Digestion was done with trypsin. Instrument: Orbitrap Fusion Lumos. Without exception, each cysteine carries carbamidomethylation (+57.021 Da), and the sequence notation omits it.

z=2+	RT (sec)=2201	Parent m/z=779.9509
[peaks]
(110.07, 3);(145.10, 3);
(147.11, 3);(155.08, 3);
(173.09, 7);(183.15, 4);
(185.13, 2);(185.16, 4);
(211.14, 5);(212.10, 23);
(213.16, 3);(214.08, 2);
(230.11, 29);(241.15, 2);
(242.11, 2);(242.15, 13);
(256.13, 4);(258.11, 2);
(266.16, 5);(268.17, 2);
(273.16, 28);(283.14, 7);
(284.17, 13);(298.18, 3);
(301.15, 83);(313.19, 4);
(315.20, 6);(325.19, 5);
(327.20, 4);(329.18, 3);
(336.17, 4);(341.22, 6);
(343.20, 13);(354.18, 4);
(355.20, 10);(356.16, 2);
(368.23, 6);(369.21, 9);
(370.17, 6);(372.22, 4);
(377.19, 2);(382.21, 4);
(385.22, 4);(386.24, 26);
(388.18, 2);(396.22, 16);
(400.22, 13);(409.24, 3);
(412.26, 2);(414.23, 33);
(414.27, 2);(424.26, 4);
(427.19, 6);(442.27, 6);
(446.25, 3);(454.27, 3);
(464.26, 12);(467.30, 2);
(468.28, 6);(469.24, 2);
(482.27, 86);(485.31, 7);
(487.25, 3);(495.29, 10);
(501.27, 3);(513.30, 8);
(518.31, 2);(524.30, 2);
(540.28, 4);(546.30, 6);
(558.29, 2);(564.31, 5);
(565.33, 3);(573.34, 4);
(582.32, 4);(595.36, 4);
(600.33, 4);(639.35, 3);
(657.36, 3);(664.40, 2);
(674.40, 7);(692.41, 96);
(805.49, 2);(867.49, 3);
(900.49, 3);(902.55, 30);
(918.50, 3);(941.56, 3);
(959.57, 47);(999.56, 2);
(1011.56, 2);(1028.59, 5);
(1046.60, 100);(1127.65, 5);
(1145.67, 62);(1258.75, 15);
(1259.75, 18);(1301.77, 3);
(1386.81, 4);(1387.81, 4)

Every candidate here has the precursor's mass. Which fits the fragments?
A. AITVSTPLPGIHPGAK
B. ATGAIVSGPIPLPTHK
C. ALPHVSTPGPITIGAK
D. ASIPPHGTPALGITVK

B, that is, ATGAIVSGPIPLPTHK.

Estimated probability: 99%
Marked peaks:
H immonium 110.07
a2 145.10
y1 147.11
b2-H2O 155.08
b2 173.09
int. PI-CO 183.15
int. AI 185.13
int. IV-CO 185.16
int. PI 211.14
b3-H2O 212.10
int. IV 213.16
b3 230.11
int. SGP 242.11
int. GAI 242.15
y2-H2O 266.16
int. GPI 268.17
a4 273.16
b4-H2O 283.14
y2 284.17
b4 301.15
int. PTH 336.17
int. GAIV 341.22
int. TGAI 343.20
int. SGPI 355.20
y3 385.22
a5 386.24
b5-H2O 396.22
int. PLPT 409.24
b5 414.23
y4-H2O 464.26
y4 482.27
a6 485.31
b6-H2O 495.29
b6 513.30
int. PLPTH 546.30
y11²⁺ 573.34
b7-H2O 582.32
y5 595.36
b7 600.33
b8-H2O 639.35
b8 657.36
y6-H2O 674.40
y6 692.41
y7 805.49
b10 867.49
y8 902.55
y9-H2O 941.56
y9 959.57
y10-H2O 1028.59
y10 1046.60
y11-H2O 1127.65
y11 1145.67
y12 1258.75
y12 M+1 1259.75
y14 1386.81
y14 M+1 1387.81